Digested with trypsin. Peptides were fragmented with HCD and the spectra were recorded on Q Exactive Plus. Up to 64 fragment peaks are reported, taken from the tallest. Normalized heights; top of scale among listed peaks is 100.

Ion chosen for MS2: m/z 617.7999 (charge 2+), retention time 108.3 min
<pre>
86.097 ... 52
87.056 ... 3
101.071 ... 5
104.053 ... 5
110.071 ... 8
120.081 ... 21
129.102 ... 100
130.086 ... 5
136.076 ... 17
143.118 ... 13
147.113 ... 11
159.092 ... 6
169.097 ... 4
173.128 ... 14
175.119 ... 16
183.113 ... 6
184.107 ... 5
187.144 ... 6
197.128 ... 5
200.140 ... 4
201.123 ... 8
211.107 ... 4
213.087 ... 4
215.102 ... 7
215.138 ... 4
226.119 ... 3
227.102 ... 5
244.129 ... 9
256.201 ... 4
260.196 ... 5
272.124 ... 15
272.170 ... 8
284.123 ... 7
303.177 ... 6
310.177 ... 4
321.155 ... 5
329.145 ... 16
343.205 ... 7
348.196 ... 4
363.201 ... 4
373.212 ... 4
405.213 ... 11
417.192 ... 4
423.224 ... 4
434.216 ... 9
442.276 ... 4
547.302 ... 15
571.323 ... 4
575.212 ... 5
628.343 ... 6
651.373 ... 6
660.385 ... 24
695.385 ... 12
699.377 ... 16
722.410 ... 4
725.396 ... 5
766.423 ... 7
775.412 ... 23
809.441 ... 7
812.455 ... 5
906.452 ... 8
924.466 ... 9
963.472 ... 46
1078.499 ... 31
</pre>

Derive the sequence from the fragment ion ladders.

The precursor appears at m/z 617.7999 with charge 2+; its neutral mass is 1233.585 Da.

For the y series, read from the C-terminus and start from water plus a proton (19.018):
y1 175.119: +156.101 = R
y3 434.216: +259.097 = possibly C(+57.02) + V, or M + Q (order not shown)
y4 547.302: +113.086 = L/I
y5 660.385: +113.083 = L/I
y6 775.412: +115.027 = D
y7 906.452: +131.040 = M
y8 963.472: +57.020 = G
y9 1078.499: +115.027 = D
From the final y ion to the whole peptide (MH+): 156.09 = V with the terminal +57.02

Starting from a proton (1.007), the b series reads from the N-terminus:
b2 272.124: +271.117 = possibly D + R (order not shown)
b3 329.145: +57.021 = G
b5 575.212: +246.067 = possibly D + M (order not shown)

Together the steps give (+57.02)-VDGMDLL{259.097}R, with each open stretch written as its mass. Each L may be isoleucine.

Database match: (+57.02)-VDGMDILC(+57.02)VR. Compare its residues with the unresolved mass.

C(+57.02)V weighs 259.099, for the gap of 259.097.
Whole peptide: calculated 1233.585 Da, measured 1233.585.

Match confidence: 85%
Assignments: imm L/I = 86.097; imm M = 104.053; a1 = 129.102; y1 = 175.119; a2 = 244.129; b2 = 272.124; b3 = 329.145; y3-NH3 = 417.192; y3 = 434.216; y4 = 547.302; b5 = 575.212; y5 = 660.385; y6 = 775.412; y7 = 906.452; y8 = 963.472; y9 = 1078.499